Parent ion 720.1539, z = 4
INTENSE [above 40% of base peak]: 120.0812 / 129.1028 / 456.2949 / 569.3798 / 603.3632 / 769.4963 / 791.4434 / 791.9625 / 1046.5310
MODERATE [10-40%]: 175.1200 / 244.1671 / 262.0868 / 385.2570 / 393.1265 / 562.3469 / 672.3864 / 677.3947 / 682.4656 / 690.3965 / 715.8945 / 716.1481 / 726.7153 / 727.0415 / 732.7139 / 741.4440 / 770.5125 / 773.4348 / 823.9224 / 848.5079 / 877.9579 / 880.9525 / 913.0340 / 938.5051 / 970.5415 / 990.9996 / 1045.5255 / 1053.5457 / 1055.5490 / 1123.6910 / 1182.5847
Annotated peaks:
imm. F 120.0812
y_1-H2O 129.1028
y_7²⁺ 385.2570
y_10²⁺ 562.3469
b_5 603.3632
b_6-H2O 672.3864
y_12²⁺ 677.3947
b_6 690.3965
precursor-NH3⁴⁺ 715.8945
precursor-NH3⁴⁺ isotope 716.1481
b_19³⁺ 732.7139
y_13²⁺ 741.4440
b_7-H2O 773.4348
b_7 791.4434
y_14²⁺ 791.9625
y_15²⁺ 848.5079
b_15²⁺ 877.9579
y_16²⁺ 913.0340
b_8 938.5051
y_17²⁺ 970.5415
b_17²⁺ 990.9996
b_18-NH3²⁺ 1046.5310
b_9 1053.5457
y_10 1123.6910
b_10 1182.5847
Peptide: RFVTVSTFDEITKTEPEKSLLVPLK (confidence 0.90)
PTMs: none; Elemental formula: C132H217N31O40; Calculated mass: 2876.5899 Da; Precursor error: -1.2 ppm; Bond coverage: 13 of 24; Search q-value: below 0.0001; Protein match: Large ribosomal subunit protein uL2 (rplB, A0A1M6G831); Position in protein: 14-38; Neutral mass: 2876.586 Da; Residues the ladder does not order: R1-V5, T14-E15, P16-E17, L20-K25

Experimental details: Source species: Desulfofundulus sp. TPOSR. Sample conditions: strain: TPOSR (DSM 110707); genome: GCF_011393055.1; material: cells; treatment: lactate (20 mM) as electron donor; time: mid-exponential phase. The protease here was trypsin. The mass spectrometer used was Orbitrap Exploris 480, with HCD as the fragmentation method.